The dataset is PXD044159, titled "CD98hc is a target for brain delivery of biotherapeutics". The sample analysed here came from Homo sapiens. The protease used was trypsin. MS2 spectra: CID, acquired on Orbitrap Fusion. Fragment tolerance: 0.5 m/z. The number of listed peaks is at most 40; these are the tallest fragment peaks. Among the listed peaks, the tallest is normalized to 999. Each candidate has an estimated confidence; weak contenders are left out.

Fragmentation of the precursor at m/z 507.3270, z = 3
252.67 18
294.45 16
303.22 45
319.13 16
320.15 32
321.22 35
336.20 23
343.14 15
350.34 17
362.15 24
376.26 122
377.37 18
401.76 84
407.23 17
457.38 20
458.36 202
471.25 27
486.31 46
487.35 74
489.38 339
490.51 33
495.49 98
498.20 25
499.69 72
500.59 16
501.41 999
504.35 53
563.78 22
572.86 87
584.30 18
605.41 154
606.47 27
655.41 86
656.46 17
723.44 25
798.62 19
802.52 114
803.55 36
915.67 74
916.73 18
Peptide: [TMT6plex]-GILAAFLTQK[TMT6plex]
Probability correct: 99%
Molecular formula: C66[13C]8H124N14[15N]2O17 | Matched intensity: 72% | Bond coverage: 4 of 9 | From protein: UDP-glucose:glycoprotein glucosyltransferase 2 (UGGT2, Q9NYU1) | Residues: 793-802 | Species: Homo sapiens | Neutral mass: 1518.959 Da
Peaks accounted for:
303.22,y3^2
376.26,y1
377.37,y1+i
401.76,b6^2
458.36,b7^2
486.31,y2-H2O
487.35,y2-NH3
495.49,y7-H2O^2 or b3-H2O
501.41,precursor-H2O^3
572.86,b9^2
605.41,y3
606.47,y3+i
655.41,b5
656.46,b5+i
802.52,b6
803.55,b6+i
915.67,b7
916.73,b7+i